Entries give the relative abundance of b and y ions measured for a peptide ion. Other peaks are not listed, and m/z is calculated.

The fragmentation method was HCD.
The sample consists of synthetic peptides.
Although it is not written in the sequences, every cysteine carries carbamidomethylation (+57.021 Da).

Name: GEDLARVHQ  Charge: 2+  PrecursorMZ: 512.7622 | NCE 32
* 147.076,70 [y1]
* 187.071,54 [b2]
* 284.135,44 [y2]
* 302.098,56 [b3]
* 362.217,29 [y6++]
* 419.730,30 [y7++]
* 439.728,34 [b8++]
* 539.305,20 [y4]
* 610.342,100 [y5]
* 642.321,34 [b6]
* 723.426,33 [y6]
* 741.389,38 [b7]
* 838.453,86 [y7]
* 878.448,64 [b8]

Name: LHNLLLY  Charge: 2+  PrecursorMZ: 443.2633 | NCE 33
* 182.081,96 [y1]
* 251.150,42 [b2]
* 295.165,18 [y2]
* 365.193,61 [b3]
* 478.277,100 [b4]
* 591.361,72 [b5]
* 704.445,10 [b6]

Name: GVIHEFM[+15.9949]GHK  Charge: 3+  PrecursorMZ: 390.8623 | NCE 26
* 147.113,6 [y1]
* 157.097,19 [b2]
* 284.172,2 [y2]
* 318.152,2 [y5++]
* 341.193,6 [y3]
* 382.673,1 [y6++]
* 451.203,81 [y7++]
* 488.229,3 [y4]
* 507.745,100 [y8++]
* 536.283,3 [b5]
* 557.279,2 [y9++]
* 635.297,7 [y5]
* 683.351,3 [b6]
* 764.340,26 [y6]
* 901.398,3 [y7]

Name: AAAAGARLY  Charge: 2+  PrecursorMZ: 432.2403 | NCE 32
* 143.081,68 [b2]
* 182.081,23 [y1]
* 214.119,32 [b3]
* 285.161,5 [b7++]
* 290.166,2 [y5++]
* 295.165,2 [y2]
* 325.685,3 [y6++]
* 451.266,7 [y3]
* 522.303,11 [y4]
* 569.315,2 [b7]
* 579.325,100 [y5]
* 650.362,78 [y6]
* 721.399,74 [y7]
* 792.436,8 [y8]

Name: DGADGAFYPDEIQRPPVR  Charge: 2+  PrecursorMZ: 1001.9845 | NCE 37
* 173.056,10 [b2]
* 175.119,39 [y1]
* 244.093,23 [b3]
* 274.187,2 [y2]
* 359.120,10 [b4]
* 371.240,4 [y3]
* 416.141,8 [b5]
* 468.293,68 [y4]
* 487.178,20 [b6]
* 555.307,1 [y9++]
* 603.833,26 [y10++]
* 624.394,4 [y5]
* 634.247,7 [b7]
* 685.365,17 [y11++]
* 752.453,2 [y6]
* 758.899,8 [y12++]
* 794.418,6 [y13++]
* 797.310,2 [b8]
* 822.928,100 [y14++]
* 865.537,6 [y7]
* 880.442,3 [y15++]
* 944.471,46 [y17++]
* 994.579,14 [y8]
* 1109.606,2 [y9]
* 1206.659,21 [y10]
* 1369.722,5 [y11]
* 1516.791,3 [y12]
* 1535.676,4 [b14]
* 1828.850,2 [b17]

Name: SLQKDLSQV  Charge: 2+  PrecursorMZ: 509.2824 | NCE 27
* 118.086,40 [y1]
* 201.123,95 [b2]
* 246.145,19 [y2]
* 329.182,15 [b3]
* 333.177,16 [y3]
* 343.198,8 [b6++]
* 386.714,18 [b7++]
* 409.224,14 [y7++]
* 450.743,16 [b8++]
* 465.766,8 [y8++]
* 572.304,38 [b5]
* 685.388,57 [b6]
* 689.383,45 [y6]
* 772.420,61 [b7]
* 817.441,100 [y7]
* 900.479,45 [b8]

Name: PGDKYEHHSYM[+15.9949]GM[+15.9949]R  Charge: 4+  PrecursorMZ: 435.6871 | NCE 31
* 155.081,12 [b2]
* 175.119,34 [y1]
* 263.609,2 [y4++]
* 270.108,27 [b3]
* 281.137,10 [b5++]
* 322.154,14 [y2]
* 351.158,45 [b9+++]
* 379.176,82 [y3]
* 405.512,21 [b10+++]
* 414.188,27 [b7++]
* 454.524,5 [b11+++]
* 457.186,17 [y7++]
* 482.717,38 [b8++]
* 490.880,11 [y11+++]
* 525.716,19 [y8++]
* 526.233,100 [b9++]
* 548.229,36 [y13+++]
* 590.237,10 [y9++]
* 607.765,46 [b10++]
* 671.769,23 [y10++]
* 689.275,10 [y5]
* 690.309,5 [b6]
* 776.307,16 [y6]
* 827.368,26 [b7]

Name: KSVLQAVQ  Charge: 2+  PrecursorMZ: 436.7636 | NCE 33
* 147.076,23 [y1]
* 216.134,2 [b2]
* 246.145,3 [y2]
* 278.676,35 [b5++]
* 314.195,15 [b6++]
* 315.203,7 [b3]
* 428.287,14 [b4]
* 556.345,32 [b5]
* 627.382,100 [b6]
* 726.451,31 [b7]

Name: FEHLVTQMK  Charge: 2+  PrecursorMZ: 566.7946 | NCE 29
* 147.113,22 [y1]
* 277.118,9 [b2]
* 278.153,12 [y2]
* 406.212,1 [y3]
* 414.177,30 [b3]
* 428.739,100 [y7++]
* 493.260,14 [y8++]
* 507.260,19 [y4]
* 527.261,11 [b4]
* 606.328,34 [y5]
* 626.330,8 [b5]
* 719.412,32 [y6]
* 727.377,2 [b6]
* 855.436,7 [b7]
* 856.471,20 [y7]
* 985.514,2 [y8]
* 986.476,7 [b8]

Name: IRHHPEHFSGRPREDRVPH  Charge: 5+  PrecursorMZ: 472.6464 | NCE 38
* 156.077,100 [y1]
* 253.130,34 [y2]
* 254.653,3 [y4++]
* 270.192,55 [b2]
* 272.659,7 [b4++]
* 312.167,8 [y5++]
* 352.198,4 [y3]
* 385.706,7 [b6++]
* 407.251,70 [b3]
* 452.234,4 [b11+++]
* 454.236,7 [b7++]
* 454.738,14 [y7++]
* 484.920,37 [y12+++]
* 503.265,9 [y8++]
* 508.299,26 [y4]
* 530.606,44 [y13+++]
* 544.310,72 [b4]
* 571.286,4 [b9++]
* 573.620,30 [y14+++]
* 605.971,25 [y15+++]
* 609.826,4 [y10++]
* 623.326,9 [y5]
* 653.342,8 [y11++]
* 697.344,6 [y17+++]
* 726.876,12 [y12++]
* 752.369,5 [y6]
* 770.406,8 [b6]

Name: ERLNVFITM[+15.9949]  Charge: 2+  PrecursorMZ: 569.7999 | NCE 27
* 166.053,61 [y1]
* 267.101,100 [y2]
* 286.151,1 [b2]
* 380.185,6 [y3]
* 436.753,2 [b7++]
* 487.277,7 [b8++]
* 513.278,3 [b4]
* 527.253,5 [y4]
* 612.346,23 [b5]
* 759.415,37 [b6]
* 872.499,94 [b7]
* 973.547,39 [b8]